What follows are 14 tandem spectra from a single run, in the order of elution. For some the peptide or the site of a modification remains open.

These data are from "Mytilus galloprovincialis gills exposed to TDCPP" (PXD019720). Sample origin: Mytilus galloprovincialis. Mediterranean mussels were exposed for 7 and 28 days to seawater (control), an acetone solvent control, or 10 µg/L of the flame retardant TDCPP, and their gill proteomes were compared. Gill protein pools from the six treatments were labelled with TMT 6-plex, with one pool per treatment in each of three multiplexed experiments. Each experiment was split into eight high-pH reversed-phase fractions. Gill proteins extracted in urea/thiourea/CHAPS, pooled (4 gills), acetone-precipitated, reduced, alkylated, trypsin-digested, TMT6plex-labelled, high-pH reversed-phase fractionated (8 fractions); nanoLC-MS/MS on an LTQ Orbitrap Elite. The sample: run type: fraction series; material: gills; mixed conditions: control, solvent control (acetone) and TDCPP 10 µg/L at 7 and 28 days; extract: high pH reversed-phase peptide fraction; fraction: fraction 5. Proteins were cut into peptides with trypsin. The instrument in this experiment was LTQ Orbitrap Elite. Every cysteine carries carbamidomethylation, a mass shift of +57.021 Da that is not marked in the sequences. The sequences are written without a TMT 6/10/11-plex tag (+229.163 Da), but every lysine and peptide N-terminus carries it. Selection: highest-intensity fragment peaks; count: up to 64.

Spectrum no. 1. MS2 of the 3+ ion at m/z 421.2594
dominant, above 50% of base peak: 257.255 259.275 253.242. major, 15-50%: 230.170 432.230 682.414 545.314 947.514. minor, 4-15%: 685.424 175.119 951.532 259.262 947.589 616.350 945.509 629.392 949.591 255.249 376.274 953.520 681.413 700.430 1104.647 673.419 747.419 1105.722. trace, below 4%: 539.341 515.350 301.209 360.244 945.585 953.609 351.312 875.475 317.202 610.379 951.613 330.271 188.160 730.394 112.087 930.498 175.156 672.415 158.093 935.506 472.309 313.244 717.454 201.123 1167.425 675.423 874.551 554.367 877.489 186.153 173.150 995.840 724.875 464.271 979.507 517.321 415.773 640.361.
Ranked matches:
1. SDLANKR (very likely, 95%)
Modified residues: only the fixed ones
Matched intensity: 23%
Cleavages seen: 6 of 6
Fragment ions: 230.170 cleaved tag, 432.230 b2, 545.314 b3, 175.119 y1, 616.350 b4, 629.392 y3-NH3, 700.430 y4-NH3, 515.350 y2-NH3, 317.202 b1, 730.394 b5, 112.087 imm(R-NH3), 158.093 y1-NH3, 717.454 y4, 517.321 a3, 415.773 y5++

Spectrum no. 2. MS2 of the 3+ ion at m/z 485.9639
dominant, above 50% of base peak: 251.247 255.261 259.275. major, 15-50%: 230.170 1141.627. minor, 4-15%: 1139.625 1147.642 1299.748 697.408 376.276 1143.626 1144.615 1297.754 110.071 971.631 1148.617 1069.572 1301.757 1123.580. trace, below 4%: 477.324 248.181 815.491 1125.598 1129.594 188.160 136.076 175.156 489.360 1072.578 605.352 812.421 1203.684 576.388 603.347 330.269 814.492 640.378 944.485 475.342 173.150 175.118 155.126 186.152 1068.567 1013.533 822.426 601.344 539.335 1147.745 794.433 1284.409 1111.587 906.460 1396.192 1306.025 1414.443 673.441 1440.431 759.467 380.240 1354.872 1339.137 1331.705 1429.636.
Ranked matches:
1. GKDGYTK (likely, 80%)
2. another sequence or form (long shot, 20%)
Fragment ions: 230.170 cleaved tag, 697.408 y4, 376.276 y1, 477.324 y2, 136.076 imm(Y), 812.421 y5, 640.378 y3, 794.433 y5-H2O, 759.467 b3, 380.240 b3++

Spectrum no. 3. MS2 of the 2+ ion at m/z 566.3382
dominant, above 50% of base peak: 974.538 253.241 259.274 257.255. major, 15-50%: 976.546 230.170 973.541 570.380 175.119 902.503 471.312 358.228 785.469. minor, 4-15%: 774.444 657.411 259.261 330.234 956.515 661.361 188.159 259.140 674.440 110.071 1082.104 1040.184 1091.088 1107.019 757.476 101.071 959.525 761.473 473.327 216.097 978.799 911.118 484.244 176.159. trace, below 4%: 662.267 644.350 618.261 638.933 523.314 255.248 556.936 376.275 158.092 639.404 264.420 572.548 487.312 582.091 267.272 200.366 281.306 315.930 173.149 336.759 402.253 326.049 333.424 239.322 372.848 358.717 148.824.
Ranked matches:
1. QLVSQATR (very likely, 85%)
2. another sequence or form (long shot, 15%)
Modified residues: only the fixed ones
Matched intensity: 24%
Cleavages seen: 6 of 7
From protein: Nitric oxide synthase 1 (MGAL_10B001280, A0A8B6G6T2)
Fragment ions: 230.170 cleaved tag, 570.380 b3, 175.119 y1, 471.312 b2, 358.228 b1, 785.469 b5, 774.444 y7, 657.411 b4, 330.234 a1, 661.361 y6, 259.140 y2-NH3, 757.476 a5, 101.071 imm(Q), 158.092 y1-NH3, 639.404 b4-H2O

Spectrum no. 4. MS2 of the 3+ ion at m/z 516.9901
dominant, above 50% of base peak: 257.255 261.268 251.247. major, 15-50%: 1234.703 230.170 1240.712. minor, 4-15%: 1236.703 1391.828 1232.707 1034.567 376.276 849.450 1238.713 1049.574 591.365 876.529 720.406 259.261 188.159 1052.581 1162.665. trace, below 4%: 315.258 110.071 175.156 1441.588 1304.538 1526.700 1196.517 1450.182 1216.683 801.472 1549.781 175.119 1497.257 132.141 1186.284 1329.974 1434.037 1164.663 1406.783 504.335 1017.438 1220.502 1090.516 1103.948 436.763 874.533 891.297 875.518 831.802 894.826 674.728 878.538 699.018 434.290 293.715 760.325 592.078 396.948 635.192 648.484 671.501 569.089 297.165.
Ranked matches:
1. LKEESQK (very likely, 90%)
Modified residues: only the fixed ones
Matched intensity: 12%
Cleavages seen: 5 of 6
From protein: Endoplasmic reticulum resident protein 29 (MGAL_10B002933, A0A8B6FHR2)
Fragment ions: 230.170 cleaved tag, 376.276 y1, 849.450 y5, 591.365 y3, 720.406 y4, 315.258 a1, 504.335 y2

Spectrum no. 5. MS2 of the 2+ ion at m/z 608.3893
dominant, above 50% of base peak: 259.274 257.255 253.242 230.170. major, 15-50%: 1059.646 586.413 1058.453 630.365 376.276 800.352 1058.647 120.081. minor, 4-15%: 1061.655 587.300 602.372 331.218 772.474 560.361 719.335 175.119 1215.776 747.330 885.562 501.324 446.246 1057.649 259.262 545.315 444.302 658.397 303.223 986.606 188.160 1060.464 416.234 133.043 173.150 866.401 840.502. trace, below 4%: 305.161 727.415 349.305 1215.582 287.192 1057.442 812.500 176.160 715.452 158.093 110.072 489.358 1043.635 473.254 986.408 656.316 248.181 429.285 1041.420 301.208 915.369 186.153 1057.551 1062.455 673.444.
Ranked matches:
1. TLGEPIK (very likely, 90%)
Modified residues: only the fixed ones
Matched intensity: 27%
Cleavages seen: 6 of 6
From protein: Dynein axonemal heavy chain 7 (MGAL_10B016039, A0A8B6FCI2)
Fragment ions: 230.170 cleaved tag, 586.413 y3, 630.365 b4, 376.276 y1, 602.372 a4, 331.218 b1, 772.474 y5, 1215.776 precursor, 885.562 y6, 501.324 b3, 444.302 b2, 303.223 a1, 840.502 b6, 727.415 b5, 715.452 y4, 489.358 y2

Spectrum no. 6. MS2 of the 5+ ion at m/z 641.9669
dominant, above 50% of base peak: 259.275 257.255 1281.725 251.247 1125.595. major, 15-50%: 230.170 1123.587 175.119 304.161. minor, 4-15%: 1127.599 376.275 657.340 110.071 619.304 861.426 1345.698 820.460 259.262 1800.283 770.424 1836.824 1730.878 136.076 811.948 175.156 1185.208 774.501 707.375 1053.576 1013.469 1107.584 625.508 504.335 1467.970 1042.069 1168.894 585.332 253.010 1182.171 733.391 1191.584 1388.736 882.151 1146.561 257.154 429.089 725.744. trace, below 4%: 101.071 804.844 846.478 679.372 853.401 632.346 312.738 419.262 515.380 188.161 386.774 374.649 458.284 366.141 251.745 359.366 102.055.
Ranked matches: unknown

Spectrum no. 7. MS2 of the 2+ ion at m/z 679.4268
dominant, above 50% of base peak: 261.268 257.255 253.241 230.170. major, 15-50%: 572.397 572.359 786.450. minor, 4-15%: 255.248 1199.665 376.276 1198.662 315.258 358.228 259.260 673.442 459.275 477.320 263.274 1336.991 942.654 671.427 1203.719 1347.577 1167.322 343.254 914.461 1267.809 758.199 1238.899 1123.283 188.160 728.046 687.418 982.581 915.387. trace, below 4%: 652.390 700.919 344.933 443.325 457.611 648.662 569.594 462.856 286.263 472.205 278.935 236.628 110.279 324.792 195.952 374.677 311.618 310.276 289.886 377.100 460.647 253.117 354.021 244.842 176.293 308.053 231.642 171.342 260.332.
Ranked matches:
1. QTLVDPVK (likely, 70%)
2. another sequence or form (long shot, 30%)
Fragment ions: 230.170 cleaved tag, 572.397 y3, 572.359 b3, 786.450 b5, 376.276 y1, 358.228 b1, 459.275 b2, 671.427 b4, 687.418 y4, 982.581 b7

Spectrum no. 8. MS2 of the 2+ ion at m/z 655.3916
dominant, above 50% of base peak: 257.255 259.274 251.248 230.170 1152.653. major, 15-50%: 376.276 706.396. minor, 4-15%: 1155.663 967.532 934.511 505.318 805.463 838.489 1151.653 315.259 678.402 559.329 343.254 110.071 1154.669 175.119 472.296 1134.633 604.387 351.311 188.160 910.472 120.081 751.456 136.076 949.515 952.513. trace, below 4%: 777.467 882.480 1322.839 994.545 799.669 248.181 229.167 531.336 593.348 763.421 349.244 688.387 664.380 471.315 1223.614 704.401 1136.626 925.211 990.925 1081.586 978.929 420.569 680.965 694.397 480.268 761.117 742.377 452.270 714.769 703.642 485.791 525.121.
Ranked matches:
1. IESFVEK (very likely, 90%)
Modified residues: only the fixed ones
Matched intensity: 33%
Cleavages seen: 6 of 6
Fragment ions: 230.170 cleaved tag, 376.276 y1, 706.396 b4, 967.532 y6, 934.511 b6, 505.318 y2, 805.463 b5, 838.489 y5, 315.259 a1, 678.402 a4, 559.329 b3, 343.254 b1, 472.296 b2, 604.387 y3, 120.081 imm(F), 751.456 y4, 949.515 y6-H2O, 777.467 a5, 531.336 a3, 688.387 b4-H2O

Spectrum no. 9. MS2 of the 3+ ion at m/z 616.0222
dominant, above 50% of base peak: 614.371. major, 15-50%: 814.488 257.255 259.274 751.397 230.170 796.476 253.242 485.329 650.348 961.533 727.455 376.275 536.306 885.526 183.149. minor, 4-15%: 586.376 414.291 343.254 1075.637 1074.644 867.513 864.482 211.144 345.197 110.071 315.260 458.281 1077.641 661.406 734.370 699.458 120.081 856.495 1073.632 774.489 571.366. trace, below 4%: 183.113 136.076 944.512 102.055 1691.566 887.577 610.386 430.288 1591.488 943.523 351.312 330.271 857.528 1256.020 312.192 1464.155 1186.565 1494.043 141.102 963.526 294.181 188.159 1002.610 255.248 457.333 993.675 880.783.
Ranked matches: no reliable match

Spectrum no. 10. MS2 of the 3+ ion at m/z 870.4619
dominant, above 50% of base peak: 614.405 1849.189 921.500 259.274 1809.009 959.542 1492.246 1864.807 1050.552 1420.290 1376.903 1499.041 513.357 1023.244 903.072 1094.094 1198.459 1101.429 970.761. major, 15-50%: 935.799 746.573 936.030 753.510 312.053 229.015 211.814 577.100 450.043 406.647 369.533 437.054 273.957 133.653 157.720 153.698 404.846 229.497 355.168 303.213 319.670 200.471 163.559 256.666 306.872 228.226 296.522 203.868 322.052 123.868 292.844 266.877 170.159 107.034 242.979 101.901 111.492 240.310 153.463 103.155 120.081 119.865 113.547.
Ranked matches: unknown

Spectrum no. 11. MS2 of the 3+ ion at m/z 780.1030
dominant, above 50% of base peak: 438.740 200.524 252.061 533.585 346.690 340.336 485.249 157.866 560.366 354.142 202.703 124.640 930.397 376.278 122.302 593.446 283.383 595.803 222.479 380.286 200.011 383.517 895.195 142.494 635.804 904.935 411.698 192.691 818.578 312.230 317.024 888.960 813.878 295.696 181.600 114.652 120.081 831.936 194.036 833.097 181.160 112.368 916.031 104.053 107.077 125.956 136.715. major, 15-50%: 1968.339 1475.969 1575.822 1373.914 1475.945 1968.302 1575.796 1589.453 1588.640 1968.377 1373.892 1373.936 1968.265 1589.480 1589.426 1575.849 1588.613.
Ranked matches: no confident match

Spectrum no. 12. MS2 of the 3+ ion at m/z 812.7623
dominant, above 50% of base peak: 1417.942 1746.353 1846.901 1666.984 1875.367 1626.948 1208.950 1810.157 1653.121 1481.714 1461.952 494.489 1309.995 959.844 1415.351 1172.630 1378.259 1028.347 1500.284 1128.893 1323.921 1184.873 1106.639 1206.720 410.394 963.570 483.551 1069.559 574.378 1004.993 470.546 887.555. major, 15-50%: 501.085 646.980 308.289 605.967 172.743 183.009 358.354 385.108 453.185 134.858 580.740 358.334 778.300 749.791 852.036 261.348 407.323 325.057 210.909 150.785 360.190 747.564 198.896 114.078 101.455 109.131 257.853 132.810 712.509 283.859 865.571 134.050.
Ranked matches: not identified

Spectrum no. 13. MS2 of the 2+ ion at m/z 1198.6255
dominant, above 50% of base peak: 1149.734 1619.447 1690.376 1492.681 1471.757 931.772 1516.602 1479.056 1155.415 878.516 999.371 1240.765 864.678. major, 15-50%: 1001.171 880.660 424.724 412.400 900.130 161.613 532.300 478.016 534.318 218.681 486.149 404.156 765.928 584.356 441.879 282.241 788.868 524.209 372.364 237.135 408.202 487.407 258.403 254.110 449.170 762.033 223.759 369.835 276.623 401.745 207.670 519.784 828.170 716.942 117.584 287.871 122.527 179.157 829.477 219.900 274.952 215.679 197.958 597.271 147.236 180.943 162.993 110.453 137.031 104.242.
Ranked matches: unassigned

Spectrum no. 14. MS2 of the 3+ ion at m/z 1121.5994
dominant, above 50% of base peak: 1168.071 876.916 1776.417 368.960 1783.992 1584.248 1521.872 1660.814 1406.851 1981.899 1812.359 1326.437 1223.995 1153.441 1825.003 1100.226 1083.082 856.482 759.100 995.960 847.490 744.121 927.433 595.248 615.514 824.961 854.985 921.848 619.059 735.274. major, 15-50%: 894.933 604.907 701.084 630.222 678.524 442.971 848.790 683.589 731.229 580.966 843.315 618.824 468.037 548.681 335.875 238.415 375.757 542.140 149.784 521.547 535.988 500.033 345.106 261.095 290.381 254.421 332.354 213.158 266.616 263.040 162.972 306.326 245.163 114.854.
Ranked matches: no reliable match